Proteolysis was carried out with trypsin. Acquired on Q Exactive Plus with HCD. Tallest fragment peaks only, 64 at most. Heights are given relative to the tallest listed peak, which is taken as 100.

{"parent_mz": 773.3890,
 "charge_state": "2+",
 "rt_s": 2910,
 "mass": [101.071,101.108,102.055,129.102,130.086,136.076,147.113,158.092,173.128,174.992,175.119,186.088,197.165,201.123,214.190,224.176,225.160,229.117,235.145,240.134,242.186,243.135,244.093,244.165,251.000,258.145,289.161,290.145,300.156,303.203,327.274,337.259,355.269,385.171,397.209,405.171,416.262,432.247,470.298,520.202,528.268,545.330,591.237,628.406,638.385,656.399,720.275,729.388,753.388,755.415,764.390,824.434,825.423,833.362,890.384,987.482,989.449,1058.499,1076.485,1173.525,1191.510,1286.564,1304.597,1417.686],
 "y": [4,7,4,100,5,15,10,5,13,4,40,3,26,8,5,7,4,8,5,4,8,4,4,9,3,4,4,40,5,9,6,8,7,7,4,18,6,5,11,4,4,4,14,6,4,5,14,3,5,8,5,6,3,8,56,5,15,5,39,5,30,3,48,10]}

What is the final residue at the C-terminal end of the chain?
Arginine, symbol R.

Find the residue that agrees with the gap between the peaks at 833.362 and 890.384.
The gap equals 57.022 and corresponds to glycine (G), which has a residue mass of 57.021.

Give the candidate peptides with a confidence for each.
KILDSVGIEADDDR
Est. probability: 99%
Next best: -

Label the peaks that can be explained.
{"a1": 101.108, "immonium E": 102.055, "y1-NH3": 158.092, "y1": 175.119, "LD-CO internal": 201.123, "a2": 214.190, "b2-H2O": 224.176, "b2-NH3": 225.160, "LD internal": 229.117, "b2": 242.186, "IE internal": 243.135, "y2": 290.145, "GIE internal": 300.156, "a3": 327.274, "b3-H2O": 337.259, "b3": 355.269, "y3": 405.171, "b4": 470.298, "y4": 520.202, "y5": 591.237, "a6": 628.406, "b6-H2O": 638.385, "b6": 656.399, "y6": 720.275, "p-H2O²⁺": 764.390, "y7": 833.362, "y8": 890.384, "y9": 989.449, "y10": 1076.485, "y11": 1191.510, "y12": 1304.597, "y13": 1417.686}

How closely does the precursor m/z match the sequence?
Referenced to the computed m/z of 773.3914, the error is -3.1 ppm.

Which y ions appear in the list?
y1, y2, y3, y4, y5, y6, y7, y8, y9, y10, y11, y12 and y13.